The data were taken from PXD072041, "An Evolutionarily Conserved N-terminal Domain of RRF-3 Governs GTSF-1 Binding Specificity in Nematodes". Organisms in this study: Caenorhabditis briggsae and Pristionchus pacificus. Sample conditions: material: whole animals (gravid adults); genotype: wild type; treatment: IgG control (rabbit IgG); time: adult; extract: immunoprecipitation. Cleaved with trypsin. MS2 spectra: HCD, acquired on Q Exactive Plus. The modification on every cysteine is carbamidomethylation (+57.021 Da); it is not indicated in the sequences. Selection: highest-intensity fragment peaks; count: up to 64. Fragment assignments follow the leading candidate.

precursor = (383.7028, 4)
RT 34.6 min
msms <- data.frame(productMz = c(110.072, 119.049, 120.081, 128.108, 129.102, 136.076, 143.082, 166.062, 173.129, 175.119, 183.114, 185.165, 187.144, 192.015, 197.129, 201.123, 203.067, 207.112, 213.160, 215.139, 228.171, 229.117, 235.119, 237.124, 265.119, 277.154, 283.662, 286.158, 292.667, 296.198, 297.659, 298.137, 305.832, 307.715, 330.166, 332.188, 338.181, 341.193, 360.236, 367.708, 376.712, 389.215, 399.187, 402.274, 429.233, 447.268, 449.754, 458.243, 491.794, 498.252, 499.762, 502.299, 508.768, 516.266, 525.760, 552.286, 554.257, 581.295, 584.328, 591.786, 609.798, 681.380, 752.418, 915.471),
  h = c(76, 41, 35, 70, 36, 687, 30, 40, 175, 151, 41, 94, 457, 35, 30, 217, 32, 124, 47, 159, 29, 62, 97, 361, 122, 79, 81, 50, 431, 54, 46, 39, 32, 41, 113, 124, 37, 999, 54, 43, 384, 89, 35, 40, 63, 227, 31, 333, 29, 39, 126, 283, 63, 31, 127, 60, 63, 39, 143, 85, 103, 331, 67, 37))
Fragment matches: immonium H at 110.07, immonium Y at 136.08, a2 at 173.13, y1 at 175.12, b2-H2O at 183.11, int. TL-CO at 187.14, int. TL-H2O at 197.13, b2 at 201.12, int. DS at 203.07, int. TL at 215.14, int. LD at 229.12, int. PH at 235.12, int. TY-CO at 237.12, int. TY at 265.12, y5-H2O 2+ at 283.66, y5 2+ at 292.67, b3-H2O at 296.20, y8 3+ at 305.83, int. TLD at 330.17, y6-H2O 2+ at 332.19, y6 2+ at 341.19, y3 at 360.24, y7-H2O 2+ at 367.71, y7 2+ at 376.71, b4 at 429.23, y4 at 447.27, y8 2+ at 458.24, b5-H2O at 498.25, y9-H2O 2+ at 499.76, y9 2+ at 508.77, b5 at 516.27, y10 2+ at 552.29, y5 at 584.33, y11 2+ at 609.80, y6 at 681.38, y7 at 752.42
Likeliest peptide: VTLDSTYAPHSGKR
P(correct): 0.99
Mods: none
Molecular formula: C66H106N20O22
Calculated monoisotopic mass: 1530.7791 Da
Mass error: +2.0 ppm
Explained intensity: 79%
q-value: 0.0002
Neutral mass: 1530.782 Da
Order taken from the database: V1-T2, G12-K13